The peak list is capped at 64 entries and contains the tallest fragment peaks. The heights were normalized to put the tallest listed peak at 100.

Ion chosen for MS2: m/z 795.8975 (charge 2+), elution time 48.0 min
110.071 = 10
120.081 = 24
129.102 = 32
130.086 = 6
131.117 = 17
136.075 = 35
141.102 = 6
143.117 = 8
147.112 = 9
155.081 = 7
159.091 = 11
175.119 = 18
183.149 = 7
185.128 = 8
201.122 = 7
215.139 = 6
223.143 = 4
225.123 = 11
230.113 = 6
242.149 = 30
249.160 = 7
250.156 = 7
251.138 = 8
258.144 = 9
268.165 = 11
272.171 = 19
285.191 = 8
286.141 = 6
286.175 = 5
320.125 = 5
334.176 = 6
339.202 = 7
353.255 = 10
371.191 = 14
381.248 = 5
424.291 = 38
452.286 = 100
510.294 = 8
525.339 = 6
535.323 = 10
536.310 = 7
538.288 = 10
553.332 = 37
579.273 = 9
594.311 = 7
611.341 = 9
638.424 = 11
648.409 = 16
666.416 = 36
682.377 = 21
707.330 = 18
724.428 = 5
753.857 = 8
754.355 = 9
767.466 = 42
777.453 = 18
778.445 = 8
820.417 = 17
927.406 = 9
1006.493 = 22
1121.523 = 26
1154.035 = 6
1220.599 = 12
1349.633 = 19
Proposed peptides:
#1 LQEVDWIQSESTR: fairly confident, 90%
Mods: none
Chemical formula: C68H107N19O25
Monoisotopic mass: 1589.7686 Da
Error: +7.5 ppm
Peak assignments: 159.091 [immonium W] | 175.119 [y1] | 225.123 [b2-NH3] | 242.149 [b2] | 371.191 [b3] | 579.273 [y5] | 707.330 [y6] | 820.417 [y7] | 1006.493 [y8] | 1121.523 [y9] | 1220.599 [y10] | 1349.633 [y11]

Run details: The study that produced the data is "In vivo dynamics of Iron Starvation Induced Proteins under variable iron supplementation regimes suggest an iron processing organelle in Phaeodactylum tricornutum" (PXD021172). Species of origin: Phaeodactylum tricornutum. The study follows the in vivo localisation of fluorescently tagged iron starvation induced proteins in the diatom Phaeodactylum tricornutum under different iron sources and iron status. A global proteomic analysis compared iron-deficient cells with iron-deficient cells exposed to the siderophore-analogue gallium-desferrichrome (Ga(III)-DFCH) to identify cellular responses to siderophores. Sample details: material: cells. Cleavage enzyme: trypsin. Instrument | Q Exactive Plus.